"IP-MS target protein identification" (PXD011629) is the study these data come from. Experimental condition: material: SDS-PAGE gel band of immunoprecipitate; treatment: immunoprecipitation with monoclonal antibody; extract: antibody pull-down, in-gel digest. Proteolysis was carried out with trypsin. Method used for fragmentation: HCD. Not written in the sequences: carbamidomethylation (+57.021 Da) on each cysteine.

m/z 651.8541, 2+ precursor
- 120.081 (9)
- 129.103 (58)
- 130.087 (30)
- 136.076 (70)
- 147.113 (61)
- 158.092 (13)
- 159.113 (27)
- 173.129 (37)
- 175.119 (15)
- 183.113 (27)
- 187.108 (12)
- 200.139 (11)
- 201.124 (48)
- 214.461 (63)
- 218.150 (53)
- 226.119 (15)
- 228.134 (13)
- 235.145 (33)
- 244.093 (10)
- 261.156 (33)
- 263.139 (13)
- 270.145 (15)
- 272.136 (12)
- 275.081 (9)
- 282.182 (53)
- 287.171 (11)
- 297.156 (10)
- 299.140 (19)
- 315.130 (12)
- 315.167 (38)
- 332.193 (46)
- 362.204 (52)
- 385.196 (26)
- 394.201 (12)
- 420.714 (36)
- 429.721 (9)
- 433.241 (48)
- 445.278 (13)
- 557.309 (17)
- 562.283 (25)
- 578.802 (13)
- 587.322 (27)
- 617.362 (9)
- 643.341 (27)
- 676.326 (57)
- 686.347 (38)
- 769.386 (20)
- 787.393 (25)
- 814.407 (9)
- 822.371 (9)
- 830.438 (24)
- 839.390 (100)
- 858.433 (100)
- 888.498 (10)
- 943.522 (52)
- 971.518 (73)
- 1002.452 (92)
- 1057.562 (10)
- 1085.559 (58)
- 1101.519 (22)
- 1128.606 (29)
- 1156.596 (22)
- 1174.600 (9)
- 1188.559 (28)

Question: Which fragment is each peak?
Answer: y1 147.113 | y2 218.150 | y3 332.193 | y4 445.278 | y6 617.362 | b2 272.136 | b5 557.309 | b6 686.347 | b7 787.393 | b7++ 394.201 | b8 858.433 | b8++ 429.721 | b9 971.518 | b10 1085.559 | b11 1156.596 | b11++ 578.802 | y1-H2O 129.103 | y1-NH3 130.087 | y2-H2O 200.139 | y2-NH3 201.124 | y3-NH3 315.167 | b7-H2O 769.386 | b7-H2O++ 385.196 | b8-H2O++ 420.714 | a8 830.438 | a9 943.522 | a10 1057.562 | a11 1128.606 | prec-NH3++ 643.341 | int(LN) 228.134

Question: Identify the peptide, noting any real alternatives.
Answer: RDTALETALNAK
Estimated probability: 99%
Likely also present: ISVYYNEATGGK, 2+, precursor 651.32. Ions: y3 261.156 | y4 362.204 | y5 433.241 | y6 562.283 | y7 676.326 | y8 839.390 | y9 1002.452 | y10 1101.519 | y11 1188.559